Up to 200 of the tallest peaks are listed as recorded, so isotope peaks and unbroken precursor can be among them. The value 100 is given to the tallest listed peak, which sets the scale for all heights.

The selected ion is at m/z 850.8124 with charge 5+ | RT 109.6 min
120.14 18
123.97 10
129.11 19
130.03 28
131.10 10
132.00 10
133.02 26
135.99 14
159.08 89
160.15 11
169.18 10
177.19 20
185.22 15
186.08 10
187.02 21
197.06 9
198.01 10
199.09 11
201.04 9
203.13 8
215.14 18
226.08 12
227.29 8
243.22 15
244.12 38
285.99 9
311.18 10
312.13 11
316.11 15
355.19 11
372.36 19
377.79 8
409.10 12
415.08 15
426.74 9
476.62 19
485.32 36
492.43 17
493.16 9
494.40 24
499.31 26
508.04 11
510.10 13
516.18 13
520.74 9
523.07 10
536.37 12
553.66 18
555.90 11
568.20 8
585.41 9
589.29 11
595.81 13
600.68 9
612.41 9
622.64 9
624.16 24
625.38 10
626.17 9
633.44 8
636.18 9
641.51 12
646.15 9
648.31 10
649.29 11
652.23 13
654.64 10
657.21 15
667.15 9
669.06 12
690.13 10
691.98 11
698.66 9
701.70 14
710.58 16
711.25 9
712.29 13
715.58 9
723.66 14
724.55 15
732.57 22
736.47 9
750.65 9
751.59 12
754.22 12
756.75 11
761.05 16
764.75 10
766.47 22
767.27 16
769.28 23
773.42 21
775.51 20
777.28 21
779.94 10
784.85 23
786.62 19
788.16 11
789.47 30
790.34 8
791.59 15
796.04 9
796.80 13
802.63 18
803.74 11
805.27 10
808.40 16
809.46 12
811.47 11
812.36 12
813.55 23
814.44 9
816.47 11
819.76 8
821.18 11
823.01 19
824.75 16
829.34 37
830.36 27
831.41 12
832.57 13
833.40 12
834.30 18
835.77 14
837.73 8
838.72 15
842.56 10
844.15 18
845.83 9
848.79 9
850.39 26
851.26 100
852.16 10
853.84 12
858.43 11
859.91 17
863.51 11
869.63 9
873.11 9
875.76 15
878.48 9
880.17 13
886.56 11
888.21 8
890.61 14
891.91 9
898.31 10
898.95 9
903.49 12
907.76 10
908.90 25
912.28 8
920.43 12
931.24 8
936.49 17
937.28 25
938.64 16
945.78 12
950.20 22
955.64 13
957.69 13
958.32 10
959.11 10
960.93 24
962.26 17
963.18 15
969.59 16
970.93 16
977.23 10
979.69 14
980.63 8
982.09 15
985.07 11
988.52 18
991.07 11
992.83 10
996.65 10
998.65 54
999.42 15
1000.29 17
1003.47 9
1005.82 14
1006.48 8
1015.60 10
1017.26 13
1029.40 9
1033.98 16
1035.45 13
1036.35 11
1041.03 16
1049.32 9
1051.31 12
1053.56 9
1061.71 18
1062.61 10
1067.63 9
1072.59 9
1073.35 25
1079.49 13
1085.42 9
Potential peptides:
- HTVATFDGWGGQGGGVEIDYRPVHDYTLTDDIEYIKPK (prob. 99%)
Calculated mass: 4249.0393 Da | Precursor mass error: -3.2 ppm | Matched intensity: 14% | Cleavages seen: 11 of 37 | Neutral mass: 4249.026 Da | Residues whose order the peaks leave open: H1-A4, T5-F6, D7-G8, W9-Q12, G13-D19, Y20-D31, P37-K38
Assignments:
244.12,y2
372.36,y3
485.32,y4
648.31,y5
777.28,y6
890.61,y7
789.47,y19^3
998.65,y26^3
409.10,b4
657.21,b6
829.34,b8
130.03,y1-NH3
135.99,immonium Y
159.08,immonium W

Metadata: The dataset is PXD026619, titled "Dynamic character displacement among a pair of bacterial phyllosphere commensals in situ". The study covers Rhizobium sp. Leaf68 and Sphingomonas sp. Leaf257. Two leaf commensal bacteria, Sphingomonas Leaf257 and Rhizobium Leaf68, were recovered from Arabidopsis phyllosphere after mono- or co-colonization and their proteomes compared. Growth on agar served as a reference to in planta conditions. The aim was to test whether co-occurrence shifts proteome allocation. Enzyme: trypsin. MS instrument: Orbitrap Fusion | fragmentation: HCD. The fragment scans are low resolution (about ±0.5 m/z).